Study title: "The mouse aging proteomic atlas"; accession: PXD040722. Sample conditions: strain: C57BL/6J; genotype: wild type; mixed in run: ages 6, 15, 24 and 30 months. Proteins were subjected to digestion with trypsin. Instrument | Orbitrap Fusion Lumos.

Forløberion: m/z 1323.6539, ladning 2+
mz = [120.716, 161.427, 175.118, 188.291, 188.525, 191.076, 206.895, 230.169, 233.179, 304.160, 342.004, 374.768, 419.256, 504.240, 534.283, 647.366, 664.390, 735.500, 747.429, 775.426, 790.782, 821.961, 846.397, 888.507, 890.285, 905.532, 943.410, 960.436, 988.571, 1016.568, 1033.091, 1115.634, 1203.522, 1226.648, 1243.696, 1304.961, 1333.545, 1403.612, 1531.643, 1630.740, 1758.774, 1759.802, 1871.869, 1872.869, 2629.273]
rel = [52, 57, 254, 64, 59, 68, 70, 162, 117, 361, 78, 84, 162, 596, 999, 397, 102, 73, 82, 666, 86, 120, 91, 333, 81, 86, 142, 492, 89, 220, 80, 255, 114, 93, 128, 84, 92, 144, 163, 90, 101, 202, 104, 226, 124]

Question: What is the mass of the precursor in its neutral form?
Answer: 2645.293 Da, obtained as 2 × (m/z − 1.00728).

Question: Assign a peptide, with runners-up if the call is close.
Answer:
- [TMTpro]-NDLQLQVQAEQDNLNDAEER	99%

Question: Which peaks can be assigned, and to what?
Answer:
175.118  y1
304.160  y2
419.256  b1
504.240  y4
534.283  b2
647.366  b3
747.429  a4
775.426  b4
846.397  y7
888.507  b5
943.410  y8-NH3
960.436  y8
988.571  a6
1016.568  b6
1115.634  b7
1203.522  y10
1243.696  b8
1403.612  y12
1630.740  y14
1758.774  y15
1871.869  y16
1872.869  y16 iso1

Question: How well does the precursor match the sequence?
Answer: Computed m/z 1323.6500, giving +3.0 ppm error.

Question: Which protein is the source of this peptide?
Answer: Myosin-6 (Myh6, Q02566), residues 887 to 906.

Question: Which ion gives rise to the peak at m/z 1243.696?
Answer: The ion b8 gives the peak at m/z 1243.696; it corresponds to the first 8 residues (NDLQLQVQ), charge 1+.

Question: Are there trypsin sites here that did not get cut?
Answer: None were missed.